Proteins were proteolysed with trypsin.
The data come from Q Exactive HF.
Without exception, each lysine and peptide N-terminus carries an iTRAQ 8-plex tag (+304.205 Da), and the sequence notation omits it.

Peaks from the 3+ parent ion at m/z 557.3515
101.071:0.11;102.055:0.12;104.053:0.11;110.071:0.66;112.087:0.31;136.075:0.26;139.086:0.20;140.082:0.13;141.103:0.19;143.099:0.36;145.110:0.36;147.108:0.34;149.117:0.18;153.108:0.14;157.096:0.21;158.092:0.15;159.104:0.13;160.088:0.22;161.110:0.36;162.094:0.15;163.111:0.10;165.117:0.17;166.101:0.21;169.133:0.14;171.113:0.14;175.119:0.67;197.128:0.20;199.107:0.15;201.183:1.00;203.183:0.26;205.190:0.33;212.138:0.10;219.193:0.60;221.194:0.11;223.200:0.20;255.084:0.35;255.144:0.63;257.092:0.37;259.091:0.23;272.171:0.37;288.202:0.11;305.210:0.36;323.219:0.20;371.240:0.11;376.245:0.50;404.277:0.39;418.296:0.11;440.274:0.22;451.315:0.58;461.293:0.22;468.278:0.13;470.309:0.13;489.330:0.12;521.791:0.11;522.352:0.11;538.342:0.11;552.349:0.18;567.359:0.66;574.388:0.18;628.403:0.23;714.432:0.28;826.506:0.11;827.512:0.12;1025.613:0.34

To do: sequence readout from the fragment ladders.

Precursor m/z = 557.3515, charge = 3+, neutral mass = 1669.033 Da.

y series, read from the C-terminus, beginning at water plus a proton (19.018):
y1 175.119: +156.101 = R
y2 272.171: +97.052 = P
y3 371.240: +99.069 = V
y4 470.309: +99.069 = V
y5 567.359: +97.050 = P
y6 714.432: +147.073 = F
y7 827.512: +113.080 = L/I
y9 1025.613: +198.101 = a gap consistent with P + T
How far from the last y ion to MH+? 644.43 = a gap, left open

b series (read from the N-terminus; start 1.007, a proton):
b1 376.245: +375.238 = A with the terminal +304.21
b2 489.330: +113.085 = L/I

From b 489.330, y 1025.613 and the neutral mass: 156.10 = R

Sequence with mass gaps: ALR[198.101 Da]LFPVVPR. Leu and Ile weigh the same, so both are written L.

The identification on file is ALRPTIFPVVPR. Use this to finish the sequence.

Gap 198.101 -> PT (198.100)
Total: 1669.035 Da calculated, 1669.033 Da from the precursor.

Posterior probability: 99%
Fragment assignments:
- 112.087: immonium R-NH3
- 158.092: y1-NH3
- 175.119: y1
- 255.144: y2-NH3
- 272.171: y2
- 305.210: intact tag
- 323.219: b3²⁺
- 371.240: y3
- 376.245: b1
- 470.309: y4
- 489.330: b2
- 552.349: b7²⁺
- 567.359: y5
- 628.403: b3-NH3
- 714.432: y6
- 826.506: b5-NH3
- 827.512: y7
- 1025.613: y9